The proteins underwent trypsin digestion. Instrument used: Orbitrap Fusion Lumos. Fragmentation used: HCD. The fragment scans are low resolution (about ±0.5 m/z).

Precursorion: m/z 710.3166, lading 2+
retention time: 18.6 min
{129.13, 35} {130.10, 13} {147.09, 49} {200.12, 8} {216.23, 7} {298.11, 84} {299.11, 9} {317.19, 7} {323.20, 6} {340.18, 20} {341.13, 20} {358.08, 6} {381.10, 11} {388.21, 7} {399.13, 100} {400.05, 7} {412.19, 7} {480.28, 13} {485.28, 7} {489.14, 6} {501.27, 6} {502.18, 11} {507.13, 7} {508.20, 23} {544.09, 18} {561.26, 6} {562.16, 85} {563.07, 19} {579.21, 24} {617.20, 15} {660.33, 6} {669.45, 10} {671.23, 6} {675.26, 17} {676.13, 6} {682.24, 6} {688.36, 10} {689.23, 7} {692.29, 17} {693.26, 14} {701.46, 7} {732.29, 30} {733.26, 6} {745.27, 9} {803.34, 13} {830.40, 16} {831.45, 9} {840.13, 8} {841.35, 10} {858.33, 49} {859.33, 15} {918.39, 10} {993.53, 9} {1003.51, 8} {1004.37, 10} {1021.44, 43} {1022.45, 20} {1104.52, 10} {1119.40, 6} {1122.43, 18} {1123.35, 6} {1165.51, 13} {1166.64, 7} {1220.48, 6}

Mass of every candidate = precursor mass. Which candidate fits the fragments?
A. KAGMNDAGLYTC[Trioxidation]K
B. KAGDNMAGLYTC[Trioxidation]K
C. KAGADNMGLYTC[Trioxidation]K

KAGMNDAGLYTC[Trioxidation]K (A).

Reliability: fairly confident
Fragment assignments: y1 (147.09), y2 (298.11), y3 (399.13), y4 (562.16), y5 (675.26), y6 (732.29), y7 (803.34), y8 (918.39), y11 (1220.48), b2 (200.12), b4 (388.21), b5 (502.18), b6 (617.20), b7 (688.36), b8 (745.27), b9 (858.33), b10 (1021.44), b11 (1122.43), y1-H2O (129.13), y3-H2O (381.10), y4-H2O (544.09), b5-NH3 (485.28), b7-NH3 (671.23), b9-NH3 (841.35), b10-H2O (1003.51), b10-NH3 (1004.37), b11-H2O (1104.52), a7 (660.33), a9 (830.40), parent-H2O^2 (701.46), y3 iso1 (400.05), y4 iso1 (563.07), y5 iso1 (676.13), y6 iso1 (733.26), b9 iso1 (859.33), b10 iso1 (1022.45), b11 iso1 (1123.35)